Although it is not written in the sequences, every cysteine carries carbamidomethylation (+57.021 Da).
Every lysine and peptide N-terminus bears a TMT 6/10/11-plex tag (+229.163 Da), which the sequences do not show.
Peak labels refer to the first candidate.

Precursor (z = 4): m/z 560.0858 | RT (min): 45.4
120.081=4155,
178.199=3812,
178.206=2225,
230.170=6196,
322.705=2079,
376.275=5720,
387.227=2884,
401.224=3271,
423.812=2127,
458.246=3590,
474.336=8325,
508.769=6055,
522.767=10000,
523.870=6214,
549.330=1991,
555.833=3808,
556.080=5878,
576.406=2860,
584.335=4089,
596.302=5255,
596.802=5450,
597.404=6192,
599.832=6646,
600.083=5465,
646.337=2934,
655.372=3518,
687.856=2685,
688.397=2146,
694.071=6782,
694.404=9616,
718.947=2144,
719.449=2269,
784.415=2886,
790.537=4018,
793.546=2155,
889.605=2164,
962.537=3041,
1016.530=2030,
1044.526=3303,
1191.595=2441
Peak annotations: 522.767: b7++ | 474.336: y4++ | 523.870: y5++ | 230.170: cleaved tag | 597.404: y6++ | 556.080: p-NH3++++ isotope | 376.275: y1+ | 596.802: b8++ isotope | 596.302: b8++ | 120.081: imm(F) | 555.833: p-NH3++++ | 458.246: b6++ | 655.372: b4-NH3+ | 1044.526: b7+ | 401.224: b5++ | 784.415: b5-NH3+ | 1191.595: b8+ | 719.449: y8++ isotope | 718.947: y8++ | 423.812: y3++ | 1016.530: a7+
Interpretation: RTNAENEFVTIKK (confidence 99%)
Mods: only the fixed ones; Calculated monoisotopic mass: 2236.3148 Da; Intensity explained: 56%; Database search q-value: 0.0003; Precursor neutral mass: 2236.314 Da

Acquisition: Source species: Mus musculus. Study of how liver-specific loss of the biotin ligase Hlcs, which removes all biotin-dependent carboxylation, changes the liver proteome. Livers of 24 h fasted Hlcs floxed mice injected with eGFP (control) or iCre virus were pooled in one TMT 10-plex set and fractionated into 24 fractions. The sample: run type: fraction series; material: liver; genotype: Hlcs floxed; time: 24 h fasted; tmt mix: eGFP-injected control and iCre-injected Hlcs liver knockout; fraction: 8. Digestion enzyme: trypsin. MS2 spectra: HCD, acquired on Orbitrap Fusion Lumos.